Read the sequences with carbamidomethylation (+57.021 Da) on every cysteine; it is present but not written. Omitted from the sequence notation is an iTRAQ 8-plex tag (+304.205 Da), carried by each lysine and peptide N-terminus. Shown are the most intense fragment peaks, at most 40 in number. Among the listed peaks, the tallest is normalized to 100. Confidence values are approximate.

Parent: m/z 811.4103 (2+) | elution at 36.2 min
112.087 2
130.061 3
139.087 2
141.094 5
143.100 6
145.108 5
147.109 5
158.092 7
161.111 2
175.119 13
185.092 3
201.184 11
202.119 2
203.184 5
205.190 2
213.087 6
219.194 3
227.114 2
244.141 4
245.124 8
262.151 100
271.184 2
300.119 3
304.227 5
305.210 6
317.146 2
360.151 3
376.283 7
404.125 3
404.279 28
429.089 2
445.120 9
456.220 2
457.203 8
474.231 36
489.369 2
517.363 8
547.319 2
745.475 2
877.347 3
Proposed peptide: VLLDCGADPDSR
How sure: high
Precursor error: -1.5 ppm; Matched intensity: 77%; Bond coverage: 6 of 11; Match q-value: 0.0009; Source protein: Protein fem-1 homolog A (Fem1a, Q4V890); Position in protein: 551-562; Precursor neutral mass: 1620.806 Da; Residues whose order the peaks leave open: L3-D4, C5-D8, P9-D10
Ion assignments: immonium R-NH3 at 112.087, y1-NH3 at 158.092, y1 at 175.119, int. DP-CO at 185.092, int. DP at 213.087, y2-H2O at 244.141, y2-NH3 at 245.124, y2 at 262.151, int. PDS at 300.119, tag ion at 305.210, y3-NH3 at 360.151, a1 at 376.283, int. DCGA at 404.125, b1 at 404.279, y4-H2O at 456.220, y4-NH3 at 457.203, y4 at 474.231, a2 at 489.369, b2 at 517.363, b4 at 745.475, y8 at 877.347

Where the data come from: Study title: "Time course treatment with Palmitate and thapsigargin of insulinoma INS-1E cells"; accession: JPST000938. Sample: Rattus rattus. Conditions of this sample: material: INS-1E insulinoma cells; strain: INS-1E. Enzymatic digestion was performed using trypsin. Spectra were recorded on LTQ Orbitrap Velos using HCD fragmentation.